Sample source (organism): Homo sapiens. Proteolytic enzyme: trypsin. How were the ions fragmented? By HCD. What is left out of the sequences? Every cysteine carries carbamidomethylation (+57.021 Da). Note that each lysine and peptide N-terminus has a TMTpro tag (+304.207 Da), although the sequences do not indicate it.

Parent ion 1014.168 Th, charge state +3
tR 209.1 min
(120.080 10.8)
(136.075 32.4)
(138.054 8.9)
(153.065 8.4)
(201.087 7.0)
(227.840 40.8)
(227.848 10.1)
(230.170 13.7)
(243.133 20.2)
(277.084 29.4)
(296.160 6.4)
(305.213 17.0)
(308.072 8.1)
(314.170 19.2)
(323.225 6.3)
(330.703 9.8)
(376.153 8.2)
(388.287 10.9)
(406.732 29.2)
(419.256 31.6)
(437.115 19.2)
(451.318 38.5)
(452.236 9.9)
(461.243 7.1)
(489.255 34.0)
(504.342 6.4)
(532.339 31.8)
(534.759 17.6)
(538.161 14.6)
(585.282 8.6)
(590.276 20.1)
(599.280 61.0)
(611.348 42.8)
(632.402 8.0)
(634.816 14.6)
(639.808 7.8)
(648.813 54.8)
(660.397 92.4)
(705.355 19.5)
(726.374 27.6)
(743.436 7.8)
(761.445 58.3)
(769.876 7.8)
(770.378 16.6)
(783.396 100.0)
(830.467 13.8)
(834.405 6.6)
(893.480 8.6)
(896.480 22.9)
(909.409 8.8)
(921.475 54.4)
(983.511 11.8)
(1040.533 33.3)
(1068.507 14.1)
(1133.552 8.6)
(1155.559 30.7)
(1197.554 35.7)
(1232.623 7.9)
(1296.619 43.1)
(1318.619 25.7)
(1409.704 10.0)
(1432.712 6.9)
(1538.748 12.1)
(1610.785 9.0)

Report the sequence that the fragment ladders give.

Neutral mass 3039.482 Da (precursor m/z 1014.168, 3+).

The y series is read from the C-terminus and starts from water plus a proton (19.018):
y1 451.318: +432.300 = K(+304.21)
y2 611.348: +160.030 = C(+57.02)
y3 726.374: +115.026 = D
y4 783.396: +57.022 = G
y5 896.480: +113.084 = L/I
y6 983.511: +87.031 = S
y7 1040.533: +57.022 = G
y8 1155.559: +115.026 = D
y9 1318.619: +163.060 = Y
End of the y ladder to MH+: 1721.87 = an unassigned stretch

Reading the b ions from the N-terminus, with a proton (1.007) as the start:
b1 419.256: +418.249 = N with the terminal +304.21
b2 532.339: +113.083 = L/I
b3 660.397: +128.058 = Q
b4 761.445: +101.048 = T
b5 921.475: +160.030 = C(+57.02)
b6 1068.507: +147.032 = M(+15.99)
b7 1197.554: +129.047 = E
b8 1296.619: +99.065 = V
b9 1409.704: +113.085 = L/I
b10 1538.748: +129.044 = E

Given the precursor mass, the b ion at 1538.748 and the y ion at 1318.619 break bonds that are 184.13 apart: a gap that may be A + L/I (this step gives no order)

Result: NLQTCM[Oxidation]EVLE[184.13 Da]YDGSLGDCK, incomplete where a mass is shown. L stands for leucine or isoleucine, which have the same mass.

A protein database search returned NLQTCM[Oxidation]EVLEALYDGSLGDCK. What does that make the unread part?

- AL: calculated 184.121, observed 184.13
The whole peptide comes to 3039.485 Da, against 3039.482 measured.

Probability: 99%
Assigned peaks:
136.075 → imm. Y
201.087 → int. EA
243.133 → int. LE
277.084 → int. M[Oxidation]E
296.160 → int. LEA-H2O
305.213 → cleaved tag
308.072 → int. CM[Oxidation]
314.170 → int. LEA
376.153 → int. M[Oxidation]EV
419.256 → b1
437.115 → int. CM[Oxidation]E
451.318 → y1
504.342 → a2
532.339 → b2
538.161 → int. TCM[Oxidation]E
611.348 → y2
632.402 → a3
660.397 → b3
726.374 → y3
743.436 → b4-H2O
761.445 → b4
783.396 → y4
893.480 → a5
896.480 → y5
921.475 → b5
983.511 → y6
1040.533 → y7
1068.507 → b6
1133.552 → b7-CH4SO
1155.559 → y8
1197.554 → b7
1232.623 → b8-CH4SO
1296.619 → b8
1318.619 → y9
1409.704 → b9
1538.748 → b10